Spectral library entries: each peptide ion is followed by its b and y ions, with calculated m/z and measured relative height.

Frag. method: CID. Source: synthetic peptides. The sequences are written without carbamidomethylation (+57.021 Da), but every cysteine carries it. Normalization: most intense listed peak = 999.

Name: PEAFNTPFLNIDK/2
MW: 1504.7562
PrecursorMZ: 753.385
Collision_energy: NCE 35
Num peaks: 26
227.103 118 b2
262.140 78 y2
298.140 143 b3
375.213 92 y6²⁺
375.224 92 y3
445.208 152 b4
474.263 43 y8²⁺
489.267 206 y4
531.285 53 y9²⁺
559.251 108 b5
602.351 216 y5
640.338 481 y11²⁺
660.299 211 b6
749.419 6 y6
757.352 7 b7
846.472 999 y7
904.420 72 b8
947.520 551 y8
1017.504 102 b9
1061.563 609 y9
1131.547 73 b10
1208.631 268 y10
1244.631 96 b11
1279.668 428 y11
1359.658 160 b12
1408.711 42 y12

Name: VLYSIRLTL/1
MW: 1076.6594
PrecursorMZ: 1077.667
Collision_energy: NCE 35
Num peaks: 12
346.234 100 y3
376.223 22 b3
463.255 45 b4
502.335 72 y4
576.339 36 b5
615.419 120 y5
702.451 86 y6
732.440 999 b6
845.524 163 b7
865.514 146 y7
946.572 471 b8
978.598 46 y8

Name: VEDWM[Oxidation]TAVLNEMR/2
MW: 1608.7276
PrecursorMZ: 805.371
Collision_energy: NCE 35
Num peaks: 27
229.118 13 b2
306.159 122 y2
344.145 90 b3
381.202 5 y6²⁺
416.721 9 y7²⁺
435.202 132 y3
530.225 120 b4
540.762 36 y9²⁺
549.245 490 y4
633.802 131 y10²⁺
662.329 999 y5
677.260 189 b5
691.316 218 y11²⁺
755.837 138 y12²⁺
761.397 734 y6
778.308 359 b6
832.435 346 y7
849.345 260 b7
933.482 584 y8
948.413 363 b8
1061.497 231 b9
1080.518 369 y9
1175.540 83 b10
1266.597 86 y10
1304.583 58 b11
1381.624 189 y11
1435.623 96 b12

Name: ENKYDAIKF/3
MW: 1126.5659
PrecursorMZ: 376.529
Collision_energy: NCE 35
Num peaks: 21
166.086 176 y1
186.598 3 b3²⁺
204.136 107 y3²⁺
239.655 402 y4²⁺
268.129 4 b4²⁺
294.181 814 y2
325.643 15 b5²⁺
361.161 19 b6²⁺
372.188 1 b3
378.700 5 y6²⁺
407.265 999 y3
417.703 6 b7²⁺
442.747 43 y7²⁺
478.302 692 y4
481.751 31 b8²⁺
535.251 4 b4
593.329 140 y5
650.278 5 b5
721.315 1 b6
756.393 1 y6
834.399 2 b7